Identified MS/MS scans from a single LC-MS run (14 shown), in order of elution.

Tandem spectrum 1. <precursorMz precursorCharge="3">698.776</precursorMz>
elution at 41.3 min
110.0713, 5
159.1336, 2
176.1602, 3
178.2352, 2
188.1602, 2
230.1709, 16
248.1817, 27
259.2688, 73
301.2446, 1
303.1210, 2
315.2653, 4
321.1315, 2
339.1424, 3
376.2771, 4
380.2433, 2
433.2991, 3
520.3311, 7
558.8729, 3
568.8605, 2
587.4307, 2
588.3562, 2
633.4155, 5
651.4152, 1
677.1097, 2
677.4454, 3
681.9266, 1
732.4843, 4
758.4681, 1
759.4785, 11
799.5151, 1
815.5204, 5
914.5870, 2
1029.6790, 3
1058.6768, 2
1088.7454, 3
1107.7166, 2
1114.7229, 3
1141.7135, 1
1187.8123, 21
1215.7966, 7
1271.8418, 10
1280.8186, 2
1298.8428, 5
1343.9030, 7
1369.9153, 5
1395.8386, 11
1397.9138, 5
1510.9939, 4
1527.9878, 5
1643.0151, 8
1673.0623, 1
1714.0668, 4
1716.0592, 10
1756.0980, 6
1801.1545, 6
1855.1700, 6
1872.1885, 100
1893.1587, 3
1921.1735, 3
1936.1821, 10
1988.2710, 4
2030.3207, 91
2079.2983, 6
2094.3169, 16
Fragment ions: 376.2771 is y1 +K(+229.16), 433.2991 is y2 +G, 520.3311 is y3 +S, 633.4155 is y4 +I, 732.4843 is y5 +V, 587.4307 is b1 +(+229.16)-K(+229.16), 759.4785 is b3 +GD, 380.2433 is b3++, 558.8729 is b4++ +K(+229.16), 1215.7966 is b5 +V, 681.9266 is b6++ +M(+15.99), 815.5204 is y6-CH4SO, 914.5870 is y7-CH4SO, 1271.8418 is y8-CH4SO, 1298.8428 is b6-CH4SO, 1397.9138 is b7-CH4SO, 1510.9939 is b8-CH4SO, 1187.8123 is a5, 677.4454 is p-CH4SO+++, 2094.3169 is p, 230.1709 is cleaved tag
Sequences that fit:
#1 (+229.16)-K(+229.16)GDK(+229.16)VM(+15.99)VISGK(+229.16) - highly likely
Matched intensity: 24% | Cleavages seen: 9 of 10 | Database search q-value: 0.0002

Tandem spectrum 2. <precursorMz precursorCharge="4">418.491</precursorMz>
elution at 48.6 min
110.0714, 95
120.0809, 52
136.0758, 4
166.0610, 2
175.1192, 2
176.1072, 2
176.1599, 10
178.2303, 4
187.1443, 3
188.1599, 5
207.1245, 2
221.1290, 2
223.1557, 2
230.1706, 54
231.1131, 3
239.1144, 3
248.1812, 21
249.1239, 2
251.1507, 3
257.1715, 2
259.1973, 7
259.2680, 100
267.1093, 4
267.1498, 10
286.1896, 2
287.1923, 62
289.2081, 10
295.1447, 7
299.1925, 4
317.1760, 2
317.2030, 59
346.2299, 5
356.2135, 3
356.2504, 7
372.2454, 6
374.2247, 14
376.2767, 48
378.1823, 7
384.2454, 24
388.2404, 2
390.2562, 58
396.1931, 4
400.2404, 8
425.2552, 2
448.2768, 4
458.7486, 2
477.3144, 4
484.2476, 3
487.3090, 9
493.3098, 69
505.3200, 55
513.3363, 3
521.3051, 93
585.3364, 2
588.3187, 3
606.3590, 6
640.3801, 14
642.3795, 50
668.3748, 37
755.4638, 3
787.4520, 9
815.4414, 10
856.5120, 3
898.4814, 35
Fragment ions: 376.2767 is y1 +K(+229.16), 505.3200 is y2 +E, 642.3795 is y3 +H, 755.4638 is y4 +L, 856.5120 is y5 +T, 287.1923 is b1 +(+229.16)-G, 384.2454 is b2 +P, 521.3051 is b3 +H, 668.3748 is b4 +F, 815.4414 is b5 +F, 458.7486 is b6++ +T, 487.3090 is y2-H2O, 898.4814 is b6-H2O, 259.1973 is a1, 356.2504 is a2, 493.3098 is a3, 640.3801 is a4, 787.4520 is a5, 221.1290 is int. FT-CO, 223.1557 is int. LH-CO, 231.1131 is int. FT-H2O, 239.1144 is int. HE-CO, 249.1239 is int. FT, 251.1507 is int. LH, 267.1093 is int. HE, 267.1498 is int. FF-CO, 295.1447 is int. FF, 378.1823 is int. FFT-H2O, 396.1931 is int. FFT, 110.0714 is immonium H, 120.0809 is immonium F, 230.1706 is cleaved tag
Sequences that fit:
#1 (+229.16)-GPHFFTLHEK(+229.16) - almost certain
Matched intensity: 69% | Cleavages seen: 9 of 9 | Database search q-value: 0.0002

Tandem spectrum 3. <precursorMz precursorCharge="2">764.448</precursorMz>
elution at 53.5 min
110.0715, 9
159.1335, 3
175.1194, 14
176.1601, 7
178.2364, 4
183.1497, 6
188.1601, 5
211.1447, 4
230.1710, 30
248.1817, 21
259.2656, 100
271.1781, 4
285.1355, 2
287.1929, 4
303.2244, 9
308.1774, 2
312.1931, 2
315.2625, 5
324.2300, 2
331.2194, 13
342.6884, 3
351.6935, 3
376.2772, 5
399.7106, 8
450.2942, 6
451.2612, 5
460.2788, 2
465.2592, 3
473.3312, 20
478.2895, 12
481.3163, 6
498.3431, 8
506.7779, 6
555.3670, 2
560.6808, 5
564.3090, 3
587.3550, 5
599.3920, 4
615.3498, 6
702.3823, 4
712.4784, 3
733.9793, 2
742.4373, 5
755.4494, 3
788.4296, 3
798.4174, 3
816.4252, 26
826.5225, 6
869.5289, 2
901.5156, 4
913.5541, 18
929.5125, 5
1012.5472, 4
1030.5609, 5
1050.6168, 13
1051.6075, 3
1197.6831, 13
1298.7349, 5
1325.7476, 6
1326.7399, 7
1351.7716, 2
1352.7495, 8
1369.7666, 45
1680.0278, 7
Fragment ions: 175.1194 is y1 +R, 498.3431 is y4 +PIL, 599.3920 is y5 +T, 712.4784 is y6 +I, 826.5225 is y7 +N, 913.5541 is y8 +S, 1050.6168 is y9 +H, 1197.6831 is y10 +F, 331.2194 is b1 +(+229.16)-T, 478.2895 is b2 +F, 615.3498 is b3 +H, 702.3823 is b4 +S, 816.4252 is b5 +N, 929.5125 is b6 +I, 465.2592 is b6++, 1030.5609 is b7 +T, 564.3090 is b8++ +P, 271.1781 is y2-NH3, 481.3163 is y4-NH3, 460.2788 is b2-H2O, 798.4174 is b5-H2O, 399.7106 is b5-H2O++, 1012.5472 is b7-H2O, 506.7779 is b7-H2O++, 303.2244 is a1, 450.2942 is a2, 587.3550 is a3, 788.4296 is a5, 901.5156 is a6, 755.4494 is p-H2O++, 312.1931 is int. ITP, 324.2300 is int. PIL, 110.0715 is immonium H, 230.1710 is cleaved tag
Sequences that fit:
#1 (+229.16)-TFHSNITPILR - almost certain
Matched intensity: 47% | Cleavages seen: 9 of 10 | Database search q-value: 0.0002

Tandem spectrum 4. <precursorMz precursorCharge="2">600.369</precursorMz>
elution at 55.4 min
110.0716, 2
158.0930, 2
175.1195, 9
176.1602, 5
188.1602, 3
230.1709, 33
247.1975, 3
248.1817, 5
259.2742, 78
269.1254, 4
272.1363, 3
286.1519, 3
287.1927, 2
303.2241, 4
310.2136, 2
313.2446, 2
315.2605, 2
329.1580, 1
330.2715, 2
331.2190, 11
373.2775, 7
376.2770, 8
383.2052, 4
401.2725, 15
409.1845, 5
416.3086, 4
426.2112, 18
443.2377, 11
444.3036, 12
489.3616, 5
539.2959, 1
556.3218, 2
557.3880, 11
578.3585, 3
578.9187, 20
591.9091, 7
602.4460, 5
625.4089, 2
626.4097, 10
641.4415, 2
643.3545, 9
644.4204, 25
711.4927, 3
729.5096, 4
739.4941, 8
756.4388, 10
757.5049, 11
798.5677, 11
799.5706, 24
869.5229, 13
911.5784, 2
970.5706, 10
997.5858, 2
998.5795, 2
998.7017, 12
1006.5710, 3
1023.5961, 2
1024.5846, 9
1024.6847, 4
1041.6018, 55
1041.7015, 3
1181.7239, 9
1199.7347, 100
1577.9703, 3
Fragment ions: 175.1195 is y1 +R, 443.2377 is y4 +PGN, 556.3218 is y5 +L, 643.3545 is y6 +S, 756.4388 is y7 +I, 869.5229 is y8 +I, 331.2190 is b1 +(+229.16)-T, 444.3036 is b2 +I, 557.3880 is b3 +I, 644.4204 is b4 +S, 757.5049 is b5 +L, 911.5784 is b7 +PG, 158.0930 is y1-NH3, 272.1363 is y2-NH3, 329.1580 is y3-NH3, 426.2112 is y4-NH3, 539.2959 is y5-NH3, 626.4097 is b4-H2O, 739.4941 is b5-H2O, 303.2241 is a1, 416.3086 is a2, 729.5096 is a5, 1199.7347 is p, 269.1254 is int. PGN, 230.1709 is cleaved tag
Sequences that fit:
#1 (+229.16)-TIISLPGNR - almost certain
Matched intensity: 48% | Cleavages seen: 7 of 8 | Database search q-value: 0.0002

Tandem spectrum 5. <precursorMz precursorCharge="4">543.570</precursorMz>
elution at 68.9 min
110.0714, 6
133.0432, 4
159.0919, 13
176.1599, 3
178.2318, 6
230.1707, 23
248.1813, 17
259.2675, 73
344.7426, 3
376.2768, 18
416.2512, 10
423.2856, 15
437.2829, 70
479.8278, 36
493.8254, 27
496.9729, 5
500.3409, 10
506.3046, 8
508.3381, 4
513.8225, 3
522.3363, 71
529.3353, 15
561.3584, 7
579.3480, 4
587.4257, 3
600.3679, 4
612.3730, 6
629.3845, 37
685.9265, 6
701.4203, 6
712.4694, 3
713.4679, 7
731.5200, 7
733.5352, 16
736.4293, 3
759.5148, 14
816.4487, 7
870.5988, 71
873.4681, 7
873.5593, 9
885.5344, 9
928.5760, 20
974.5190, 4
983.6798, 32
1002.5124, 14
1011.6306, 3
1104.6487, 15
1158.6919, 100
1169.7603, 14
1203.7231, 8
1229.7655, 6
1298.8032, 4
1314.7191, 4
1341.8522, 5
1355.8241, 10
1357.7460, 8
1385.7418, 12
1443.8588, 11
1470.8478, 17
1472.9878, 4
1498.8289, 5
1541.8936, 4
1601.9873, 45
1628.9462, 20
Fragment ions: 376.2768 is y1 +K(+229.16), 733.5352 is y2 +K(+229.16), 870.5988 is y3 +H, 983.6798 is y4 +I, 1169.7603 is y5 +W, 1298.8032 is y6 +E, 1355.8241 is y7 +G, 1470.8478 is y8 +D, 1541.8936 is y9 +A, 416.2512 is b1 +(+229.16)-W, 529.3353 is b2 +L, 701.4203 is b4 +TA, 816.4487 is b5 +D, 873.4681 is b6 +G, 1002.5124 is b7 +E, 612.3730 is b3-H2O, 974.5190 is a7, 110.0714 is immonium H, 159.0919 is immonium W, 230.1707 is cleaved tag
Sequences that fit:
#1 (+229.16)-WLTADGEWIHK(+229.16)K(+229.16) - almost certain
Matched intensity: 29% | Cleavages seen: 11 of 11 | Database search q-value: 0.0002

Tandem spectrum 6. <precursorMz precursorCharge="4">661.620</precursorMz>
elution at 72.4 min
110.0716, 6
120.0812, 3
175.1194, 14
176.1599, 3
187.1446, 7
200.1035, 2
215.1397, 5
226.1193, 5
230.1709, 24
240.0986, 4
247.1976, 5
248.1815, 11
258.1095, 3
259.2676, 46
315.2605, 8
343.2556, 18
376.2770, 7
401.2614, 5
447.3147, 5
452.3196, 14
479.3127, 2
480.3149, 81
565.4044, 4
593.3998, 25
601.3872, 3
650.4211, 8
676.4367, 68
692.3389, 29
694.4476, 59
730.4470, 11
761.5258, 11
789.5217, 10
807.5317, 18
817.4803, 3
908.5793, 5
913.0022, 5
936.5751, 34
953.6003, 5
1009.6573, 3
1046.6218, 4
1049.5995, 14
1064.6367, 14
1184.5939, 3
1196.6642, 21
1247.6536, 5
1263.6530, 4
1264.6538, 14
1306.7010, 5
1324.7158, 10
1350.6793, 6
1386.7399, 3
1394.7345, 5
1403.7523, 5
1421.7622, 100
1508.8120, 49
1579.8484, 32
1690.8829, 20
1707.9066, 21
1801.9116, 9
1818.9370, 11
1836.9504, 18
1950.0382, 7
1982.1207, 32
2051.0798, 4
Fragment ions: 175.1194 is y1 +R, 692.3389 is y6, 1049.5995 is y7 +K(+229.16), 1196.6642 is y8 +F, 1324.7158 is y9 +Q, 1508.8120 is y11 +SP, 1579.8484 is y12 +A, 1707.9066 is y13 +Q, 1836.9504 is y14 +E, 1950.0382 is y15 +L, 2051.0798 is y16 +T, 343.2556 is b1 +(+229.16)-I, 480.3149 is b2 +H, 593.3998 is b3 +I, 694.4476 is b4 +T, 807.5317 is b5 +L, 936.5751 is b6 +E, 1064.6367 is b7 +Q, 1690.8829 is y13-NH3, 1818.9370 is y14-H2O, 676.4367 is b4-H2O, 789.5217 is b5-H2O, 1046.6218 is b7-H2O, 315.2605 is a1, 452.3196 is a2, 565.4044 is a3, 908.5793 is a6, 187.1446 is int. IT-CO, 200.1035 is int. QA, 215.1397 is int. IT, 226.1193 is int. PQ, 240.0986 is int. EQ-H2O, 258.1095 is int. EQ, 730.4470 is int. PQFK(+229.16), 110.0716 is immonium H, 120.0812 is immonium F, 230.1709 is cleaved tag
Sequences that fit:
#1 (+229.16)-IHITLEQASPQFK(+229.16)PFTGDR - almost certain
Matched intensity: 69% | Cleavages seen: 13 of 18 | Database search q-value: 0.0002

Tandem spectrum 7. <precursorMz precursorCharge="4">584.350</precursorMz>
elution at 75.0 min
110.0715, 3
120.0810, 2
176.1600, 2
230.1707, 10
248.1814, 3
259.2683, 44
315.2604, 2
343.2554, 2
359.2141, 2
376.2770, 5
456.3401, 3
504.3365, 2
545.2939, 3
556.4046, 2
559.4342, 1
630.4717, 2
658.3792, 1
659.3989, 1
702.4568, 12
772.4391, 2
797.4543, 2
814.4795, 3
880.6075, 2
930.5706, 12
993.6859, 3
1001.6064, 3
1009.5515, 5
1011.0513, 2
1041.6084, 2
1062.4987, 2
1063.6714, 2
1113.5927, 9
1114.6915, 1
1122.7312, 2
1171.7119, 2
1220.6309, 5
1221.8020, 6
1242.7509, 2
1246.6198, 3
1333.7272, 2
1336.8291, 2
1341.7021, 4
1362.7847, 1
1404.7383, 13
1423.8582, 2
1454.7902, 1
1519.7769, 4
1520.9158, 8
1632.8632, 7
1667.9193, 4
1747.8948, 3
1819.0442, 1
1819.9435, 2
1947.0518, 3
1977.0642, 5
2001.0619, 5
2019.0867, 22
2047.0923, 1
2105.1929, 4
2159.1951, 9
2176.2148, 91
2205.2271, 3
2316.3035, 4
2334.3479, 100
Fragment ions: 376.2770 is y1 +K(+229.16), 880.6075 is y3 +FK(+229.16), 993.6859 is y4 +L, 1122.7312 is y5 +E, 1221.8020 is y6 +V, 1336.8291 is y7 +D, 1423.8582 is y8 +S, 1520.9158 is y9 +P, 659.3989 is y12+++ +WIR, 359.2141 is b1 +(+229.16)-E, 545.2939 is b2 +W, 658.3792 is b3 +I, 814.4795 is b4 +R, 1113.5927 is b7 +PSD, 1341.7021 is b9 +VE, 1454.7902 is b10 +L, 797.4543 is b4-NH3, 120.0810 is immonium F, 230.1707 is cleaved tag
Sequences that fit:
#1 (+229.16)-EWIRPSDVELFK(+229.16)K(+229.16) - highly likely
Matched intensity: 14% | Cleavages seen: 11 of 12 | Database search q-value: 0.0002

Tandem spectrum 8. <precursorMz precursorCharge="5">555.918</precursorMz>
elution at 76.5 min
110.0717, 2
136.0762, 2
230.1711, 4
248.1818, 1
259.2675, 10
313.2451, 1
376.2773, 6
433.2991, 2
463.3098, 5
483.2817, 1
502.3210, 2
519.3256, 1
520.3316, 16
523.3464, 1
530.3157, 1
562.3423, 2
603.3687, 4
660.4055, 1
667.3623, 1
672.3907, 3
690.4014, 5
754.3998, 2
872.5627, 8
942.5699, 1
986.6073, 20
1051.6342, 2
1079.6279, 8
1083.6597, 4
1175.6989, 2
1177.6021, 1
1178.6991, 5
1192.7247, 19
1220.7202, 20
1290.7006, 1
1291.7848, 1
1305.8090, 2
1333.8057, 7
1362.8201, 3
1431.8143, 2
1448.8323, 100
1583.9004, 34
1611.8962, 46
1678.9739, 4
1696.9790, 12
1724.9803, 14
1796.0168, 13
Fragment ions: 376.2773 is y1 +K(+229.16), 463.3098 is y2 +S, 520.3316 is y3 +G, 667.3623 is y4 +M(+15.99), 754.3998 is y5 +S, 872.5627 is b4, 986.6073 is b5 +N, 1083.6597 is b6 +P, 1220.7202 is b7 +H, 1333.8057 is b8 +L, 1448.8323 is b9 +D, 1611.8962 is b10 +Y, 1724.9803 is b11 +I, 1796.0168 is b12 +A, 502.3210 is y3-H2O, 603.3687 is y4-CH4SO, 690.4014 is y5-CH4SO, 1431.8143 is b9-NH3, 1192.7247 is a7, 1305.8090 is a8, 1583.9004 is a10, 1696.9790 is a11, 530.3157 is int. GK(+229.16)D, 110.0717 is immonium H, 136.0762 is immonium Y, 230.1711 is cleaved tag
Sequences that fit:
#1 (+229.16)-LGK(+229.16)DNPHLDYIAILSM(+15.99)GSK(+229.16) - almost certain
Matched intensity: 87% | Cleavages seen: 14 of 18 | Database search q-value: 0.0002

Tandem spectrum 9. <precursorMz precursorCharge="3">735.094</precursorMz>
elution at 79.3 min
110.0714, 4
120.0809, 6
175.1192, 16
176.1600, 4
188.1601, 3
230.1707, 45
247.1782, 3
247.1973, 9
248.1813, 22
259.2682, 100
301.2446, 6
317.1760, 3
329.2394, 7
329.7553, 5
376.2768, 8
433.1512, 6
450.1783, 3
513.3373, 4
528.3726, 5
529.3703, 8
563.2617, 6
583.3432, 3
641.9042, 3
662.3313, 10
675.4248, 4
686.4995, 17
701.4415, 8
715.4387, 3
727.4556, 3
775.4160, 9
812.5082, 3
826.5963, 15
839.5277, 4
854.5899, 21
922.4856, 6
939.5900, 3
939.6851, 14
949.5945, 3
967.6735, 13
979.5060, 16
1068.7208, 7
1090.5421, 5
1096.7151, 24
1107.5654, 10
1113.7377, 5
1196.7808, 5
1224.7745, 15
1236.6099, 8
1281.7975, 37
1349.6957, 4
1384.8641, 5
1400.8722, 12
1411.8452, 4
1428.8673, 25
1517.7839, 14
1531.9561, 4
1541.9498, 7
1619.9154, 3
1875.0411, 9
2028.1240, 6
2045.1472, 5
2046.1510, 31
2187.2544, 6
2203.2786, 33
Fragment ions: 175.1192 is y1 +R, 450.1783 is y3 +C(+57.02)D, 563.2617 is y4 +L, 662.3313 is y5 +V, 775.4160 is y6 +I, 922.4856 is y7 +F, 979.5060 is y8 +G, 1107.5654 is y9 +Q, 1236.6099 is y10 +E, 1349.6957 is y11 +L, 1517.7839 is y13 +PA, 1875.0411 is y14 +K(+229.16), 329.2394 is b1 +(+229.16)-V, 686.4995 is b2 +K(+229.16), 854.5899 is b4 +PA, 967.6735 is b5 +L, 1096.7151 is b6 +E, 1224.7745 is b7 +Q, 1281.7975 is b8 +G, 1428.8673 is b9 +F, 1541.9498 is b10 +I, 433.1512 is y3-NH3, 1090.5421 is y9-NH3, 1411.8452 is b9-NH3, 301.2446 is a1, 826.5963 is a4, 939.6851 is a5, 1068.7208 is a6, 1196.7808 is a7, 1400.8722 is a9, 2203.2786 is p, 120.0809 is immonium F, 230.1707 is cleaved tag
Sequences that fit:
#1 (+229.16)-VK(+229.16)PALEQGFIVLC(+57.02)DR - almost certain
Matched intensity: 61% | Cleavages seen: 12 of 14 | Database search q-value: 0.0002

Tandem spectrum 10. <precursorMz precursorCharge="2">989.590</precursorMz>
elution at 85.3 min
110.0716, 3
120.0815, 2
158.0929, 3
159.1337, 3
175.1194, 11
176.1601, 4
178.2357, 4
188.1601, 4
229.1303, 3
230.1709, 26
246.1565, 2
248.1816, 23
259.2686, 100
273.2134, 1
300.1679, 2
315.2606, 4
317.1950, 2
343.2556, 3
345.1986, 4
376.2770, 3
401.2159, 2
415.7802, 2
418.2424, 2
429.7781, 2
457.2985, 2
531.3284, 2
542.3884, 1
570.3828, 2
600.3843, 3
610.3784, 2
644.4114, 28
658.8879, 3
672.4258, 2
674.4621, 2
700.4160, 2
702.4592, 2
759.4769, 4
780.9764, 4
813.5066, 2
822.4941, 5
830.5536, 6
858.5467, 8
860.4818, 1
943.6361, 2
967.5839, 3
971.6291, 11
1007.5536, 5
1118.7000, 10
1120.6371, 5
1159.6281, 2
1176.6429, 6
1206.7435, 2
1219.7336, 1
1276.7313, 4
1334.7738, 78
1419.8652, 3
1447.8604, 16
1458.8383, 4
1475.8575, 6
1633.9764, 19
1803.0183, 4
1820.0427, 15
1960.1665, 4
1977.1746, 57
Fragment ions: 175.1194 is y1 +R, 246.1565 is y2 +A, 317.1950 is y3 +A, 418.2424 is y4 +T, 531.3284 is y5 +L, 644.4114 is y6 +I, 860.4818 is y8 +TD, 1007.5536 is y9 +F, 1120.6371 is y10 +I, 1276.7313 is y12 +GV, 1633.9764 is y13 +K(+229.16), 345.1986 is b1 +(+229.16)-D, 702.4592 is b2 +K(+229.16), 759.4769 is b3 +G, 858.5467 is b4 +V, 971.6291 is b5 +I, 1118.7000 is b6 +F, 610.3784 is b7++ +T, 1334.7738 is b8 +D, 1447.8604 is b9 +I, 780.9764 is b10++ +L, 158.0929 is y1-NH3, 229.1303 is y2-NH3, 300.1679 is y3-NH3, 401.2159 is y4-NH3, 658.8879 is b8-H2O++, 822.4941 is b11-H2O++, 674.4621 is a2, 830.5536 is a4, 943.6361 is a5, 1419.8652 is a9, 120.0815 is immonium F, 230.1709 is cleaved tag
Sequences that fit:
#1 (+229.16)-DK(+229.16)GVIFTDILTAAR - almost certain
Matched intensity: 50% | Cleavages seen: 13 of 13 | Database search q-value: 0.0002

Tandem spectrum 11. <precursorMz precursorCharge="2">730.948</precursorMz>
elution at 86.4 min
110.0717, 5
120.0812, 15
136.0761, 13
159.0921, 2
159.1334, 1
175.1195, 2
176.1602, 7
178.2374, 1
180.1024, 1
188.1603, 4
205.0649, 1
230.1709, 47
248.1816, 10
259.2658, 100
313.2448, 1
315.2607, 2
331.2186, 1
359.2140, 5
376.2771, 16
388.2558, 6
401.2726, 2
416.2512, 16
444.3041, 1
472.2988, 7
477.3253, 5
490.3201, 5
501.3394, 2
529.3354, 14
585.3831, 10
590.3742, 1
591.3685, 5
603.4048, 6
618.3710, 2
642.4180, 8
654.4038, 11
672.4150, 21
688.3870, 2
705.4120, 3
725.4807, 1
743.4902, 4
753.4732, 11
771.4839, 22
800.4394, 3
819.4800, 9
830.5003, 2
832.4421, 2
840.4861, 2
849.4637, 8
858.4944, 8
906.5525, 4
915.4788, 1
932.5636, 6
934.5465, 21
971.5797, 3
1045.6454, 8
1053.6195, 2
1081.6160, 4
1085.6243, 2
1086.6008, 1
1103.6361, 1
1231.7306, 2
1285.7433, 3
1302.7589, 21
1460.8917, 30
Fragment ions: 376.2771 is y1 +K(+229.16), 490.3201 is y2 +N, 603.4048 is y3 +L, 819.4800 is y5 +SE, 932.5636 is y6 +L, 1045.6454 is y7 +L, 416.2512 is b1 +(+229.16)-W, 529.3354 is b2 +L, 642.4180 is b3 +L, 858.4944 is b5 +SE, 971.5797 is b6 +L, 1085.6243 is b7 +N, 840.4861 is b5-H2O, 388.2558 is a1, 501.3394 is a2, 830.5003 is a5, 1460.8917 is p, 159.0921 is immonium W, 230.1709 is cleaved tag
Sequences that fit:
#1 (+229.16)-WLLSELNK(+229.16) - almost certain
Matched intensity: 35% | Cleavages seen: 6 of 7 | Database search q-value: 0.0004

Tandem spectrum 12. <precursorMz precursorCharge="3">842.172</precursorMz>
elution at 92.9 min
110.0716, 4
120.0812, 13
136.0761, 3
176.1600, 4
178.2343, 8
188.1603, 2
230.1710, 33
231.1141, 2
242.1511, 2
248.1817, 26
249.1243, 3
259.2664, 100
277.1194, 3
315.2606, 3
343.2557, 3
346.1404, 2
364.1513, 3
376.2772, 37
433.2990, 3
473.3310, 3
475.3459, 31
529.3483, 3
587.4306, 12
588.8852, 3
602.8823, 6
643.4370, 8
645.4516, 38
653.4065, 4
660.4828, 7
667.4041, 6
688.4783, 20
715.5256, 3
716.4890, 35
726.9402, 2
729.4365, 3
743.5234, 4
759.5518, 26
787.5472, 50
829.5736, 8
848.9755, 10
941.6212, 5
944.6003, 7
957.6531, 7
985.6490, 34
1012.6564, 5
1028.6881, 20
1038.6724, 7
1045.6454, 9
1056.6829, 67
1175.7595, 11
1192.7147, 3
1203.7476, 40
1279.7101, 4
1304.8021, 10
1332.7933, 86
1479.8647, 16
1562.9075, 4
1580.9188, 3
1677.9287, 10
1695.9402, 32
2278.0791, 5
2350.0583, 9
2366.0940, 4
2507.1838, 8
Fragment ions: 376.2772 is y1 +K(+229.16), 475.3459 is y2 +V, 645.4516 is y4 +GI, 716.4890 is y5 +A, 829.5736 is y6 +I, 944.6003 is y7 +D, 1045.6454 is y8 +T, 1192.7147 is y9 +F, 587.4306 is b1 +(+229.16)-K(+229.16), 688.4783 is b2 +T, 787.5472 is b3 +V, 985.6490 is b5 +PT, 1056.6829 is b6 +A, 1203.7476 is b7 +F, 1332.7933 is b8 +E, 1479.8647 is b9 +F, 1580.9188 is b10 +T, 1695.9402 is b11 +D, 1038.6724 is b6-H2O, 1562.9075 is b10-H2O, 1677.9287 is b11-H2O, 660.4828 is a2, 759.5518 is a3, 957.6531 is a5, 1028.6881 is a6, 1175.7595 is a7, 1304.8021 is a8, 231.1141 is int. FT-H2O, 242.1511 is int. IAG, 249.1243 is int. FT, 277.1194 is int. FE, 346.1404 is int. FTD-H2O, 364.1513 is int. FTD, 120.0812 is immonium F, 230.1710 is cleaved tag
Sequences that fit:
#1 (+229.16)-K(+229.16)TVPTAFEFTDIAGIVK(+229.16) - almost certain
Matched intensity: 73% | Cleavages seen: 14 of 16 | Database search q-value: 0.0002

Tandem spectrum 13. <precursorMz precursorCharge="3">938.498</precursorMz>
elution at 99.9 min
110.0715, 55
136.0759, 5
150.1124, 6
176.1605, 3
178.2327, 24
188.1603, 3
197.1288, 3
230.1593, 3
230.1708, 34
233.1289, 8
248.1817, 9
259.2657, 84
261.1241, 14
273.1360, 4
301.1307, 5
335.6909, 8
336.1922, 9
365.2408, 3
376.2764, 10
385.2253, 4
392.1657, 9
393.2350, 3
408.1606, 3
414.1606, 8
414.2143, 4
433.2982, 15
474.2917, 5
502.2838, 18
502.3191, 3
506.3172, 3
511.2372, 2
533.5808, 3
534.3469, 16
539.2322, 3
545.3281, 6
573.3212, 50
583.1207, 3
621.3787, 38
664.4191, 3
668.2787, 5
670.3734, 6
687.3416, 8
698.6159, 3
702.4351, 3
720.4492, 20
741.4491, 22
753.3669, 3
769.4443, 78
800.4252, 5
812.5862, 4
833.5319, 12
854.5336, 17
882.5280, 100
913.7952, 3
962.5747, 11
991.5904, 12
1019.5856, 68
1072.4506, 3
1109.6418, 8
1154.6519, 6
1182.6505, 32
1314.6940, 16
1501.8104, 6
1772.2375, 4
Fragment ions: 376.2764 is y1 +K(+229.16), 433.2982 is y2 +G, 534.3469 is y3 +T, 621.3787 is y4 +S, 720.4492 is y5 +V, 833.5319 is y6 +L, 962.5747 is y7 +E, 1109.6418 is y8 +F, 502.2838 is b3 +(+229.16)-SGQ, 573.3212 is b4 +A, 670.3734 is b5 +P, 769.4443 is b6 +V, 882.5280 is b7 +I, 1019.5856 is b8 +H, 1182.6505 is b9 +Y, 702.4351 is y5-H2O, 474.2917 is a3, 545.3281 is a4, 741.4491 is a6, 854.5336 is a7, 991.5904 is a8, 1154.6519 is a9, 197.1288 is int. PV, 233.1289 is int. PY-CO, 261.1241 is int. PY, 273.1360 is int. HY-CO, 301.1307 is int. HY, 392.1657 is int. YMP, 408.1606 is int. MFE, 414.2143 is int. IHY, 539.2322 is int. PYMF, 668.2787 is int. PYMFE, 110.0715 is immonium H, 136.0759 is immonium Y, 230.1708 is cleaved tag
Sequences that fit:
#1 (+229.16)-SGQAPVIHYMPYMFELVSTGK(+229.16) - almost certain
Matched intensity: 75% | Cleavages seen: 15 of 20 | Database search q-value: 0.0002

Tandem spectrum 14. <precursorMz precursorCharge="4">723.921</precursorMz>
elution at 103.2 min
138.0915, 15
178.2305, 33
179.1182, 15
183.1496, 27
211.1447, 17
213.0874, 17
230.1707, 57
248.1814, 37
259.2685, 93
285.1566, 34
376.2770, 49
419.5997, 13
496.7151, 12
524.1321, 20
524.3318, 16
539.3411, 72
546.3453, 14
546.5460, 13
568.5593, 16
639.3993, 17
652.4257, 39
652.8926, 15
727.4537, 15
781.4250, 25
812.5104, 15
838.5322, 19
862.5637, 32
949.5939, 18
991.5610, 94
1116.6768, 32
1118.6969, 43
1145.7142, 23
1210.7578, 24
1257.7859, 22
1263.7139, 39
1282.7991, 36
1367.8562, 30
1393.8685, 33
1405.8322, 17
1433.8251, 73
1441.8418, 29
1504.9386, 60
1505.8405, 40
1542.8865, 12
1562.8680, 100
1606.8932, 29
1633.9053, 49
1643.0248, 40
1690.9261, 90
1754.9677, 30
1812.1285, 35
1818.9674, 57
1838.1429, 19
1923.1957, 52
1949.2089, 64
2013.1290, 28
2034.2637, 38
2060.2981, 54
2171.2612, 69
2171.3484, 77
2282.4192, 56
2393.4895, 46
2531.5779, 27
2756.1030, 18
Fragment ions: 376.2770 is y1 +K(+229.16), 539.3411 is y2 +Y, 652.4257 is y3 +L, 862.5637 is y5 +PL, 1116.6768 is b8, 1263.7139 is b9 +M(+15.99), 1505.8405 is b11 +IE, 1606.8932 is b12 +T, 1818.9674 is b14 +PD, 1441.8418 is b11-CH4SO, 1542.8865 is b12-CH4SO, 1754.9677 is b14-CH4SO, 2013.1290 is b16-H2O, 230.1707 is cleaved tag
Sequences that fit:
#1 (+229.16)-RQAVVYLGM(+15.99)IETPDVLPLLYK(+229.16) - highly likely
Matched intensity: 23% | Cleavages seen: 9 of 20 | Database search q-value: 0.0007

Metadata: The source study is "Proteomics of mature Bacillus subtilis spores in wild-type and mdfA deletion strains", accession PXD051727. The sample derives from Bacillus subtilis PY79. Sample conditions: strain: PY79; material: mature spores; extract: high pH reversed-phase peptide fraction; fraction: 7. Digestion: trypsin. Instrument of acquisition: Orbitrap Fusion.